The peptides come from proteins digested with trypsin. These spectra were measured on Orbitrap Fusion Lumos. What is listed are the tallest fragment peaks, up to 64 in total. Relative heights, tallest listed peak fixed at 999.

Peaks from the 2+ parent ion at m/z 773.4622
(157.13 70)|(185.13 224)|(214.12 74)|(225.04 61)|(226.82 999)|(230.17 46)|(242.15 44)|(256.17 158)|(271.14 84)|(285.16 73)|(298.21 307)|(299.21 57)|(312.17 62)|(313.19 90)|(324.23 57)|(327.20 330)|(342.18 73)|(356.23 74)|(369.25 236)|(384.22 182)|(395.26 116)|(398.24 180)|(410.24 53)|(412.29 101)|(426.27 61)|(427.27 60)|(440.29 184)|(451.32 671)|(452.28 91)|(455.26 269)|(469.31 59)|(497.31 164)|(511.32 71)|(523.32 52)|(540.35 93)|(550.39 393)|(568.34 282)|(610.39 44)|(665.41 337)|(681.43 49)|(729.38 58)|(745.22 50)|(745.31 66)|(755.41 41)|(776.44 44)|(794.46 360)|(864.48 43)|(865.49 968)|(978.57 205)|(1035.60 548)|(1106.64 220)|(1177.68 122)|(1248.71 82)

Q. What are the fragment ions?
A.
y(5): 865.49
y(1): 451.32
y(7): 1035.60
y(2): 550.39
y(4): 794.46
y(3): 665.41
int. LAAA: 327.20
b(3): 298.21
b(7): 568.34
b(4): 369.25
b(2): 185.13
y(8): 1106.64
y(6): 978.57
b(5): 440.29
int. LAA: 256.17
y(9): 1177.68
a(5): 412.29
a(7): 540.35
int. AAGI: 313.19
int. AAAG: 271.14
y(10): 1248.71
int. AAA: 214.12
b(6): 511.32
a(2): 157.13
b(8): 681.43
int. AGI: 242.15
y(4)-H2O: 776.44

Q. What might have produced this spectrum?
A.
  AILAAAGIAEDVK[+304.2071], 0.99